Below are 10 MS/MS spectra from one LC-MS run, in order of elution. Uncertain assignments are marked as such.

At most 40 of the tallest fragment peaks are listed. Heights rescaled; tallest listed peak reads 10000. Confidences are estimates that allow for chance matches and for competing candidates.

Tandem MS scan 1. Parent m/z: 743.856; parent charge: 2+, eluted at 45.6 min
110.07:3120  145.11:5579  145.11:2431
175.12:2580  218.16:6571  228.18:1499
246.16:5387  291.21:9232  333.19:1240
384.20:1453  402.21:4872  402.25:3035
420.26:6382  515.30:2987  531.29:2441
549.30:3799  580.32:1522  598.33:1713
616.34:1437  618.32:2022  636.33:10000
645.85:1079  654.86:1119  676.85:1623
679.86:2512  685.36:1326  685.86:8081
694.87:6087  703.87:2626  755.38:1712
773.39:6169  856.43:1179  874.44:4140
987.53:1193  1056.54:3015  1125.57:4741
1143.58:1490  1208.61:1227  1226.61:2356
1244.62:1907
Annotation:
y1 291.21
y2 420.26
y3 549.30
y4 636.33
y5 773.39
y6 874.44
y7 987.53
b1 246.16
b2 333.19
y2-H2O 402.25
y3-H2O 531.29
y4-H2O 618.32
y5-H2O 755.38
y6-H2O 856.43
y8-H3PO4 1056.54
y9-H3PO4 1143.58
b3-H3PO4 402.21
b4-H3PO4 515.30
b5-H3PO4 616.34
a1 218.16
parent-H3PO4 2+ 694.87
immonium H 110.07
whole tag 145.11
Assignment: [iTRAQ4plex]-TSS[Phospho]LTHSEEK[iTRAQ4plex]
Match probability: 0.98
Cleavages seen: 9 of 9; Source protein: Ran-binding protein 3 (Ranbp3, Q9CT10); Location: 56-65; Residues whose order the peaks leave open: none

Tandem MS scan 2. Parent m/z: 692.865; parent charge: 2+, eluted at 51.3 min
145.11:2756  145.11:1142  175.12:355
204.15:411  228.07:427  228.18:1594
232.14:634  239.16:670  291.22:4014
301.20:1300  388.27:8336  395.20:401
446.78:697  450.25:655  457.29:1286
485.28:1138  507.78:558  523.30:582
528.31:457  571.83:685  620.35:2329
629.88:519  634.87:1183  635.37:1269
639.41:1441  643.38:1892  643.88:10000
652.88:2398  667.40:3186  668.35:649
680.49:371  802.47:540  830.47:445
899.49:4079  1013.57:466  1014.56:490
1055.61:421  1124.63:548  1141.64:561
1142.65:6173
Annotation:
y1 291.22
y2 388.27
b1 232.14
b2 395.20
b3 667.40
b4 830.47
y3-H3PO4 457.29
y4-H3PO4 620.35
y5-H3PO4 2+ 446.78
y6-H3PO4 1055.61
y6-H3PO4 2+ 528.31
b5-H3PO4 899.49
b5-H3PO4 2+ 450.25
a1 204.15
a3 639.41
a4 802.47
parent-H3PO4 2+ 643.88
whole tag 145.11
Assignment: [iTRAQ4plex]-SYK[iTRAQ4plex]YS[Phospho]PK[iTRAQ4plex]
Match probability: 0.99
Cleavages seen: 6 of 6; Source protein: E3 SUMO-protein ligase RanBP2 (Ranbp2, Q9ERU9); Location: 792-798; Residues whose order the peaks leave open: none

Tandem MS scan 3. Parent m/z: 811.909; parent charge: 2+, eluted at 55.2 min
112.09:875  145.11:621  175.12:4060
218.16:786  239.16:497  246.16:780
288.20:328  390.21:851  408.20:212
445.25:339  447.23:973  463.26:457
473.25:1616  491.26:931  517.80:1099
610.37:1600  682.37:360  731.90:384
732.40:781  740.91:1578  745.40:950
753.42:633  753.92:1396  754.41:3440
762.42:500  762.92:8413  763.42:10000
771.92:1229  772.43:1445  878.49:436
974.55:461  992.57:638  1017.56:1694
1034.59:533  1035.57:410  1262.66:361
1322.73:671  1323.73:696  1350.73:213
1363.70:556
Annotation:
y1 175.12
y2 288.20
b1 246.16
b3 390.21
b4 491.26
y6-H3PO4 610.37
y10-H3PO4 1034.59
y10-H3PO4 2+ 517.80
b4-H2O 473.25
b13-H3PO4 1350.73
a1 218.16
a4 463.26
parent-H3PO4 2+ 762.92
immonium R-NH3 112.09
whole tag 145.11
parent-H3PO4 2+ M+1 763.42
Assignment: [iTRAQ4plex]-TSGTPGNRPGS[Phospho]VIR
Match probability: 0.85
Cleavages seen: 5 of 13; Source protein: C-Jun-amino-terminal kinase-interacting protein 4 (Spag9, Q58A65); Location: 1178-1191; Residues whose order the peaks leave open: S2-G3, P5-V12

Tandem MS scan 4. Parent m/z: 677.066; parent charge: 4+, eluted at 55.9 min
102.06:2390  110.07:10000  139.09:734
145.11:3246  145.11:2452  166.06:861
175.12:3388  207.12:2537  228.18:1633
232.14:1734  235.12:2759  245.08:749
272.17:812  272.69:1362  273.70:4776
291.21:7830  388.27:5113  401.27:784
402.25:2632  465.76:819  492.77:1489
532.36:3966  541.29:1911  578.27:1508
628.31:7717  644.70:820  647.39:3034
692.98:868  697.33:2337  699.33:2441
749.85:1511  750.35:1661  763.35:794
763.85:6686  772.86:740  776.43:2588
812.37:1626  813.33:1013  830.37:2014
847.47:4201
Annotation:
y1 291.21
y3 532.36
y4 647.39
y5 776.43
y6 847.47
y7 2+ 492.77
y8 2+ 541.29
b6 813.33
y2-H2O 401.27
y2-NH3 402.25
b7-H3PO4 830.37
b12-H3PO4 2+ 699.33
b13-H3PO4 2+ 763.85
b14-H3PO4 2+ 812.37
internal PH-CO 207.12
internal PH 235.12
internal ED 245.08
immonium E 102.06
immonium H 110.07
whole tag 145.11
Assignment: [iTRAQ4plex]-T[Phospho]QSSGQDGRPQEEPHAEDLQK[iTRAQ4plex]
Match probability: 0.35
Other possibilities: [iTRAQ4plex]-TQS[Phospho]SGQDGRPQEEPHAEDLQK[iTRAQ4plex] (prob. 0.35); [iTRAQ4plex]-TQSS[Phospho]GQDGRPQEEPHAEDLQK[iTRAQ4plex] (prob. 0.25)
Source protein: Phosphatidylinositol 4-phosphate 5-kinase type-1 gamma (Pip5k1c, O70161); Location: 552-572

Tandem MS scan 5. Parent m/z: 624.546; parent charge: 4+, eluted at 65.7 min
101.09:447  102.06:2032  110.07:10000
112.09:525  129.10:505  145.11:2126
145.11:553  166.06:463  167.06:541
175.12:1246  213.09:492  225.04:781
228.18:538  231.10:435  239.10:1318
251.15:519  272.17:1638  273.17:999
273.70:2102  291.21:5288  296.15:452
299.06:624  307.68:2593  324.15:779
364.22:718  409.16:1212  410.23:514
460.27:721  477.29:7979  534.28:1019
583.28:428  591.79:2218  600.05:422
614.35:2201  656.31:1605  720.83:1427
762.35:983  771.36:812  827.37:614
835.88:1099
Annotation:
y1 291.21
y2 477.29
y3 614.35
y3 2+ 307.68
y4 2+ 364.22
b1 273.17
b2 410.23
y2-NH3 460.27
b7-H3PO4 2+ 534.28
b8-H3PO4 2+ 591.79
b9-H3PO4 2+ 656.31
b10-H3PO4 2+ 720.83
b11-H3PO4 2+ 771.36
b12-H3PO4 2+ 835.88
parent-H3PO4 4+ 600.05
internal ET-H2O 213.09
internal ET 231.10
internal IH 251.15
internal HW-CO 296.15
internal HW 324.15
immonium E 102.06
immonium H 110.07
whole tag 145.11
Assignment: [iTRAQ4plex]-QHS[Phospho]K[iTRAQ4plex]SNDDEETEIHWK[iTRAQ4plex]
Match probability: 0.50
Other possibilities: [iTRAQ4plex]-QHSK[iTRAQ4plex]S[Phospho]NDDEETEIHWK[iTRAQ4plex] (prob. 0.45)
Source protein: Protein TASOR (Tasor, Q69ZR9); Location: 895-910

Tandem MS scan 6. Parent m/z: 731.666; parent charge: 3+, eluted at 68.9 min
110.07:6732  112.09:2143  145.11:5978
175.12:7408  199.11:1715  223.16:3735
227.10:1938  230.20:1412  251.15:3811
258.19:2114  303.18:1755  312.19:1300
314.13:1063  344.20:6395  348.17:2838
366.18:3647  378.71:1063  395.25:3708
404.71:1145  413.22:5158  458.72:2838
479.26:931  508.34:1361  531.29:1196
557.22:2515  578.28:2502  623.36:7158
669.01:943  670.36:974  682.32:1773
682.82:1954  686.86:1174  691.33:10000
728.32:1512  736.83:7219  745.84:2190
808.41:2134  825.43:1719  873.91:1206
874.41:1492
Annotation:
y1 175.12
y6 2+ 344.20
b1 258.19
b2 395.25
b3 508.34
b4 623.36
b4 2+ 312.19
y4-H2O 2+ 251.15
y6-NH3 670.36
y7-H3PO4 2+ 378.71
y8-H3PO4 2+ 458.72
y13-H3PO4 2+ 736.83
b4-H2O 2+ 303.18
a1 230.20
internal PE-CO 199.11
internal PE 227.10
internal PES 314.13
internal HID 366.18
internal PESQD 557.22
immonium H 110.07
immonium R-NH3 112.09
whole tag 145.11
Assignment: [iTRAQ4plex]-IHIDPESQDC[Carbamidomethyl]S[Phospho]PATSRR
Match probability: 0.98
Cleavages seen: 6 of 16; Source protein: PDZ and LIM domain protein 4 (Pdlim4, P70271); Location: 101-117; Residues whose order the peaks leave open: P5-S11, P12-R16

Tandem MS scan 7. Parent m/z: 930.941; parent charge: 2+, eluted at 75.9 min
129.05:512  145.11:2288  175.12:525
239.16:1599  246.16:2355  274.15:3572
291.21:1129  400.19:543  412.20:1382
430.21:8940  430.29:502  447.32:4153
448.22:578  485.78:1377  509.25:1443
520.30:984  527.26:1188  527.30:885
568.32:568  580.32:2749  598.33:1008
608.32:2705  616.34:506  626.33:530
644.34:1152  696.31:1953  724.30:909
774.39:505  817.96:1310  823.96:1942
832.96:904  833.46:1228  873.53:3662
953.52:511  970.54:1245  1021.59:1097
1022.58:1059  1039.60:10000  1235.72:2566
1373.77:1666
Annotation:
y1 291.21
y2 447.32
y6 873.53
b1 274.15
b5 724.30
y2-NH3 430.29
y8-H3PO4 1039.60
y8-H3PO4 2+ 520.30
y10-H3PO4 1235.72
b3-H3PO4 430.21
b4-H3PO4 527.26
b5-H3PO4 626.33
a1 246.16
a5 696.31
whole tag 145.11
Assignment: [iTRAQ4plex]-ESS[Phospho]PVPS[Phospho]PTLDRK[iTRAQ4plex]
Match probability: 0.95
Cleavages seen: 5 of 12; Source protein: Spectrin beta chain, non-erythrocytic 1 (Sptbn1, Q62261); Location: 2162-2174; Residues whose order the peaks leave open: S2-V5, P6-S7, P8-D11

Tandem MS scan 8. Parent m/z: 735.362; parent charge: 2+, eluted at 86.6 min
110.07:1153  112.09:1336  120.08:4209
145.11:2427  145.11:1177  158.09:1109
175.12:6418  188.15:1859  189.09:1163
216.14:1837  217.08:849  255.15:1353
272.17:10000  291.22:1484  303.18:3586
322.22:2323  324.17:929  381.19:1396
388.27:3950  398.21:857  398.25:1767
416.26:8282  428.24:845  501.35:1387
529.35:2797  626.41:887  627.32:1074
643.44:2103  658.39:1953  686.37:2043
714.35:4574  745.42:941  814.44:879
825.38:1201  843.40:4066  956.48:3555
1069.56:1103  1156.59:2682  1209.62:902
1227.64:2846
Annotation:
y1 175.12
y2 272.17
b1 216.14
b2 303.18
b3 416.26
b4 529.35
b5 658.39
b6 745.42
y1-NH3 158.09
y2-NH3 255.15
y4-H3PO4 398.21
y7-H3PO4 627.32
y8-H3PO4 714.35
y9-H3PO4 843.40
y10-H3PO4 956.48
y11-H3PO4 1069.56
y12-H3PO4 1156.59
b3-H2O 398.25
b7-H2O 814.44
a1 188.15
a3 388.27
a4 501.35
parent-H3PO4 2+ 686.37
internal ES-CO 189.09
internal ES 217.08
immonium R-NH3 112.09
whole tag 145.11
Assignment: [iTRAQ4plex]-ASLLESSAAGS[Phospho]PR
Match probability: 0.95
Cleavages seen: 8 of 12; Source protein: A-kinase anchor protein 5 (Akap5, D3YVF0); Location: 241-253; Residues whose order the peaks leave open: S7-S11

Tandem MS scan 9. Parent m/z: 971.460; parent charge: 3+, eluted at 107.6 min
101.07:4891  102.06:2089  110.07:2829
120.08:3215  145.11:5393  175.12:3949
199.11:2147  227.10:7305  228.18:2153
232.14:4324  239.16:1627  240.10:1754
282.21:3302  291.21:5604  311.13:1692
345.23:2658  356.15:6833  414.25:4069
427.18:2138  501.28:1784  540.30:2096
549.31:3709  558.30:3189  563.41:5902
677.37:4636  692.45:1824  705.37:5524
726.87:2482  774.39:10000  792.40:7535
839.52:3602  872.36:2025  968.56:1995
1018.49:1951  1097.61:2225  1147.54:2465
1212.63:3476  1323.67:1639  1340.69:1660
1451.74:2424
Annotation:
y1 291.21
y2 563.41
y2 2+ 282.21
y3 692.45
y4 839.52
y5 968.56
y6 1097.61
y6 2+ 549.31
y7 1212.63
y8 1340.69
b1 232.14
b2 345.23
y6-H2O 2+ 540.30
y8-NH3 1323.67
b3-H3PO4 414.25
b4-H3PO4 501.28
b5-H3PO4 558.30
b6-H3PO4 705.37
b7-H3PO4 792.40
b7-H2O 872.36
b9-H3PO4 1018.49
b10-H3PO4 1147.54
internal PE-CO 199.11
internal PE 227.10
internal PEE 356.15
internal PEEA 427.18
immonium Q 101.07
immonium E 102.06
immonium F 120.08
whole tag 145.11
Assignment: [iTRAQ4plex]-SLS[Phospho]SGFSPEEAQQQDEEFEK[iTRAQ4plex]K[iTRAQ4plex]
Match probability: 0.80
Other possibilities: [iTRAQ4plex]-SLSS[Phospho]GFSPEEAQQQDEEFEK[iTRAQ4plex]K[iTRAQ4plex] (prob. 0.20)
Source protein: 182 kDa tankyrase-1-binding protein (Tnks1bp1, P58871); Location: 974-994

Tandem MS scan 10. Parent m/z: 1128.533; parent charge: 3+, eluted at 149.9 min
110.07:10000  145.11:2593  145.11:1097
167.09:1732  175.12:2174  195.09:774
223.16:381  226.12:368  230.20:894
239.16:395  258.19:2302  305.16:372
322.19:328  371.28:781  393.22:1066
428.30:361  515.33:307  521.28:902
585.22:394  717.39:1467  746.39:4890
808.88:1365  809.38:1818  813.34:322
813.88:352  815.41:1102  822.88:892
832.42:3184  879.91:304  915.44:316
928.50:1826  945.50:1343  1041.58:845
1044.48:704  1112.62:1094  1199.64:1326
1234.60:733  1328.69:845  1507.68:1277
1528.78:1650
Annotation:
y1 175.12
y2 322.19
y3 393.22
y4 521.28
y6 746.39
y14 2+ 813.88
b1 258.19
b2 371.28
b3 428.30
b4 515.33
b6 717.39
b7 832.42
b8 945.50
b11 1234.60
b14 1507.68
b15 2+ 822.88
y2-NH3 305.16
y7-H3PO4 815.41
y8-H3PO4 928.50
y9-H3PO4 1041.58
y10-H3PO4 1112.62
y11-H3PO4 1199.64
y12-H3PO4 1328.69
y14-H3PO4 1528.78
a1 230.20
internal GH-CO 167.09
internal GH 195.09
internal PQ 226.12
immonium H 110.07
whole tag 145.11
Assignment: [iTRAQ4plex]-LLGSSDDLSSDSEGHIAEESALLS[Phospho]PQQAFR
Match probability: 0.99
Cleavages seen: 16 of 29; Source protein: TBC1 domain family member 1 (Tbc1d1, Q60949); Location: 556-585; Residues whose order the peaks leave open: S5-D6, S9-D11, S12-G14, A17-S24, P25-Q26

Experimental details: Organism of origin: Mus musculus. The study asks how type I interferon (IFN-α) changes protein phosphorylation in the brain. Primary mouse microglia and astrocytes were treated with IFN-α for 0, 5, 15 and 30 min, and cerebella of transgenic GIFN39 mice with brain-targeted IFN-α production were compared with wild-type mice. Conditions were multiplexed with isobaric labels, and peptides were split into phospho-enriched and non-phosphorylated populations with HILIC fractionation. Enzyme: trypsin. Which instrument? Q Exactive.